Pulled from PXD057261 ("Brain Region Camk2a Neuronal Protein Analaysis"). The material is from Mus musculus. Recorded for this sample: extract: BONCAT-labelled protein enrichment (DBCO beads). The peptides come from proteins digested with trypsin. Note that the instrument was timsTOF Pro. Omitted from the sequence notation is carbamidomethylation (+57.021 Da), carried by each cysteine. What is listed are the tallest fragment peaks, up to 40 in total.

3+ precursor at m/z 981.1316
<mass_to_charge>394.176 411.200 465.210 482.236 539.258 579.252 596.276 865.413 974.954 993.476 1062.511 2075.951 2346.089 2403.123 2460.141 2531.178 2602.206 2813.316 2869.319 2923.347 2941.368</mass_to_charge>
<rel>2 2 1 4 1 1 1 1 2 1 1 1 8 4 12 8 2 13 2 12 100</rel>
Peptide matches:
- AGPNAAGGPATQPTAGGGSGSGSASGSASSGERPK	0.90
Modifications: none
Calculated mass: 2940.3558 Da
Mass error: +5.8 ppm
Share of listed intensity explained: 91%
Cleavages seen: 9 of 34
Protein match: Kinesin-like protein KIF3C (Kif3c, O35066)
Protein's organism: Mus musculus
Annotated peaks: [(2941.368, "precursor"), (2813.316, "y33"), (2460.141, "y29"), (2531.178, "y30"), (2346.089, "y27"), (2403.123, "y28"), (482.236, "b6"), (974.954, "y23 2+"), (411.200, "b5"), (2602.206, "y31"), (394.176, "b5-NH3"), (993.476, "b12"), (465.210, "b6-NH3"), (596.276, "b8"), (579.252, "b8-NH3"), (865.413, "b11"), (1062.511, "y11"), (539.258, "b7")]